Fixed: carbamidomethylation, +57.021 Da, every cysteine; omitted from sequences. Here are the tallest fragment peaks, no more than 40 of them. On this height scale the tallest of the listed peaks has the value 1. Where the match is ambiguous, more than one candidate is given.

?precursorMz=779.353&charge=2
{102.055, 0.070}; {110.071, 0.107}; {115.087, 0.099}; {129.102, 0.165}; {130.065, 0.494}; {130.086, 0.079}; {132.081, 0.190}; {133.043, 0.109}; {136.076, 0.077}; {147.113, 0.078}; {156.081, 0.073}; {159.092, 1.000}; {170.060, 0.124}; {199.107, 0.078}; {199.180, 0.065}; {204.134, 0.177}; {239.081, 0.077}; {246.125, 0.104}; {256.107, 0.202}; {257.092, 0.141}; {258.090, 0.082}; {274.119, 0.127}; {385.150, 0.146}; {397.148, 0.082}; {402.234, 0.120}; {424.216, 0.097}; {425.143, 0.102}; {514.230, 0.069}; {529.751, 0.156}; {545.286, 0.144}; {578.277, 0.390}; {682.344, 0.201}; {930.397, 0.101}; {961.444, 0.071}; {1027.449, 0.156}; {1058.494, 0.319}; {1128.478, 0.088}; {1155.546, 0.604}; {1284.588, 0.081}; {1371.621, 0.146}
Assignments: none
Peptide: no peptide assigned
Precursor neutral mass: 1556.691 Da

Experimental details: The origin of the sample is Mus musculus. Recorded for this sample: strain: CD1; material: plasma; extract: heparin-bound fraction; health: normal pancreas. Proteins were proteolysed with trypsin. The peptides were measured on Q Exactive.